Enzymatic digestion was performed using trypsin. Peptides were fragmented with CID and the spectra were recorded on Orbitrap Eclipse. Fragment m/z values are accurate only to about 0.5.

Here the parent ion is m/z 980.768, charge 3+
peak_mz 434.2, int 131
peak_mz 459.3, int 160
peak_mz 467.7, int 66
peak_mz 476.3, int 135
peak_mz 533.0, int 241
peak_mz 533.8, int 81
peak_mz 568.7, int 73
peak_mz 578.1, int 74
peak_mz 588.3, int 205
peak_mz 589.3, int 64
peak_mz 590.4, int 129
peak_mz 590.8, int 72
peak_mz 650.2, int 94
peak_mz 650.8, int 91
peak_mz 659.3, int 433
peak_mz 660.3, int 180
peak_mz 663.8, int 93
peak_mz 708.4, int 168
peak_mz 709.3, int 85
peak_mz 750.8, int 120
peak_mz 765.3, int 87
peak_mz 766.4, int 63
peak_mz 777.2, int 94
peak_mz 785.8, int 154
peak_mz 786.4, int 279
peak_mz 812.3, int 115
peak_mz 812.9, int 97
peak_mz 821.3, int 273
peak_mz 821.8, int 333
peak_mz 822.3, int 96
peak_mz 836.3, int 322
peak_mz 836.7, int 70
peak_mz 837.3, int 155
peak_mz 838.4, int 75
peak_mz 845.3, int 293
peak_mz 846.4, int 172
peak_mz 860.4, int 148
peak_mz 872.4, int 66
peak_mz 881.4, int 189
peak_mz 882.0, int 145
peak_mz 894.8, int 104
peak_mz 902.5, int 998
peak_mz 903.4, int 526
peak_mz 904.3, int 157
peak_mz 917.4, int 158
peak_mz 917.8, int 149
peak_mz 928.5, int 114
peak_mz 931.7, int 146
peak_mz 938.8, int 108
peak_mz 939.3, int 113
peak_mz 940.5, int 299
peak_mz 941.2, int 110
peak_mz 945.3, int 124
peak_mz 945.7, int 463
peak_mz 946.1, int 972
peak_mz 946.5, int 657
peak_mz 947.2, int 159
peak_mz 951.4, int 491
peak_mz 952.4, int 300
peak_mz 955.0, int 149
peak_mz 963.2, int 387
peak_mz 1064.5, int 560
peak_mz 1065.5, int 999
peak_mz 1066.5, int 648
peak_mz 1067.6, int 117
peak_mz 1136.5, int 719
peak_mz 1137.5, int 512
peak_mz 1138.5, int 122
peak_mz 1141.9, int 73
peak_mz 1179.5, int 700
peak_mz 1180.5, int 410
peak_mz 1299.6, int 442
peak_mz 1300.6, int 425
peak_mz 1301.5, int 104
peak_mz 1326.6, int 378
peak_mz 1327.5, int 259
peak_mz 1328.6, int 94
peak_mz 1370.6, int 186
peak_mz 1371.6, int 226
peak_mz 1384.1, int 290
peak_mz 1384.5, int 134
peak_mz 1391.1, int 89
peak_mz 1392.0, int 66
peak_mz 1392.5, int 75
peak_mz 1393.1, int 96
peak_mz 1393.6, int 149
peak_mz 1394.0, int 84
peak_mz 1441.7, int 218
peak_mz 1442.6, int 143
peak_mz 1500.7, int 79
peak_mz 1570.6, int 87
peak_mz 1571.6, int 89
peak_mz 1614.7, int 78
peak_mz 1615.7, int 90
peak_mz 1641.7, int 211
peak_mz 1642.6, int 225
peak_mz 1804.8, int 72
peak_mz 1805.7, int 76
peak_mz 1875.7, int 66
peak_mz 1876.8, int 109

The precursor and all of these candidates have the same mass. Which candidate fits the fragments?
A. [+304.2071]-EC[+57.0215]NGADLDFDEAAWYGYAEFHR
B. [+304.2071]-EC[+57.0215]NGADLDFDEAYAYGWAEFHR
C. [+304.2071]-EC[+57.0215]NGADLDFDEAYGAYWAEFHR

Answer: B
How many b and y ions does each candidate match? 23 for A, 30 for B and 26 for C.

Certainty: 0.99
Peak assignments:
1065.5 → y8
902.5 → y7
1136.5 → y9
1179.5 → b8
1066.5 → y8 isotope
1064.5 → b7
903.4 → y7 isotope
1137.5 → y9 isotope
951.4 → b6
1299.6 → y10
659.3 → y5
1300.6 → y10 isotope
1180.5 → b8 isotope
1326.6 → b9
821.8 → b12^2
836.3 → b5
952.4 → b6 isotope
845.3 → y6
1327.5 → b9 isotope
1642.6 → b12 isotope
1441.7 → b10
1641.7 → b12
588.3 → y4
881.4 → y14^2
1370.6 → y11
660.3 → y5 isotope
846.4 → y6 isotope
708.4 → b3
459.3 → y3
785.8 → b11^2
1442.6 → b10 isotope
434.2 → b1
750.8 → y12^2
812.3 → b12-18^2
939.3 → y15^2
1876.8 → y15
1615.7 → y13 isotope
1571.6 → b11 isotope
1570.6 → b11
765.3 → b4
709.3 → b3 isotope
1614.7 → y13
1805.7 → b13 isotope
568.7 → y9^2
1804.8 → b13
836.7 → y21^3
872.4 → y14-18^2
1875.7 → b14
589.3 → y4 isotope